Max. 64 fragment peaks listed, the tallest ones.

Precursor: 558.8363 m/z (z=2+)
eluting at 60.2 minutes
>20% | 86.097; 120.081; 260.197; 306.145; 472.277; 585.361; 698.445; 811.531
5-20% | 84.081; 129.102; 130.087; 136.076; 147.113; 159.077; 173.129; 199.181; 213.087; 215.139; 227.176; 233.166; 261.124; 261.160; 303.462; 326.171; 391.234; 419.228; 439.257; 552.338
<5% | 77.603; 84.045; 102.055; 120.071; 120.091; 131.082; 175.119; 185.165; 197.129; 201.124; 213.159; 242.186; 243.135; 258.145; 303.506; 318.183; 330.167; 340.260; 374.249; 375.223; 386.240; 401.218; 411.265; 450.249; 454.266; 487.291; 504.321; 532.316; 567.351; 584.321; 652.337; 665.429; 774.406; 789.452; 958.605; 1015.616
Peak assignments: imm. F = 120.081; y(4) = 472.277; y(6) = 698.445; b(3) = 306.145; imm. L/I = 86.097; y(5) = 585.361; y(7) = 811.531; y(2) = 260.197; FI-CO internal = 233.166; LPD internal = 326.171; y(1)-H2O = 129.102; b(2) = 159.077; PD internal = 213.087; y(1) = 147.113; b(4) = 419.228; IL internal = 227.176; a(4) = 391.234; IL-CO internal = 199.181; LLPD internal = 439.257; imm. K-NH3 = 84.081; y(1)-NH3 = 130.087; FI internal = 261.160; y(8) = 958.605; a(2) = 131.082; b(5) = 532.316; y(4)-H2O = 454.266; y(3) = 375.223; GFI internal = 318.183; y(5)-H2O = 567.351; y(9) = 1015.616; ILL internal = 340.260; a(5) = 504.321; y(2)-H2O = 242.186; b(4)-H2O = 401.218
Potential peptides:
  TGFILLPDLK (confidence 0.99)
Mods: none; Calculated monoisotopic mass: 1115.6590 Da; Protein: m7GpppX diphosphatase (Dcps, Q9VNH5); Stretches of unproven order: none

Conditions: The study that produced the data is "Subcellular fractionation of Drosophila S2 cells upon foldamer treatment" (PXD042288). This sample is of Drosophila melanogaster origin. The sample: material: cultured cells; medium: Schneider's Drosophila medium; time: 48 h. The sample was digested using trypsin. Data were collected with HCD fragmentation on Q Exactive HF.